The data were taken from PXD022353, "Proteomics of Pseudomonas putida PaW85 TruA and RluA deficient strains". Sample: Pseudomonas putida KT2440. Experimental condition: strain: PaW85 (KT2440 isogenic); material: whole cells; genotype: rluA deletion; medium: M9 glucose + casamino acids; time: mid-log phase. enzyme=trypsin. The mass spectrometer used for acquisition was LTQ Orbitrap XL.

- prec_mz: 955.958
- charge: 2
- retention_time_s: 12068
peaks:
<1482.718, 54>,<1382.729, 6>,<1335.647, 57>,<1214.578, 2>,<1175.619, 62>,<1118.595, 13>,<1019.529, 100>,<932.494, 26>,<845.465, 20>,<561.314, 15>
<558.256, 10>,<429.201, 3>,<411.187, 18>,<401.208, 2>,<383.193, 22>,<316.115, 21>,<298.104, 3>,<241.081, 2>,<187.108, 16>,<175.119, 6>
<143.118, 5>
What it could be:
- EEGIFC(cam)GVSSGGAVAAMLR, 99%
Molecular formula: C80H131N23O27S2 | Calculated mass: 1909.9026 Da | Bonds covered: 10 of 18 | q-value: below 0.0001 | Protein match: Cysteine synthase (cysM, Q88MC0)
Annotation:
175.119 y1
561.314 y5
845.465 y9
932.494 y10
1019.529 y11
1118.595 y12
1175.619 y13
1335.647 y14
1482.718 y15
316.115 b3
429.201 b4
241.081 b2-H2O
298.104 b3-H2O
411.187 b4-H2O
558.256 b5-H2O
187.108 internal VS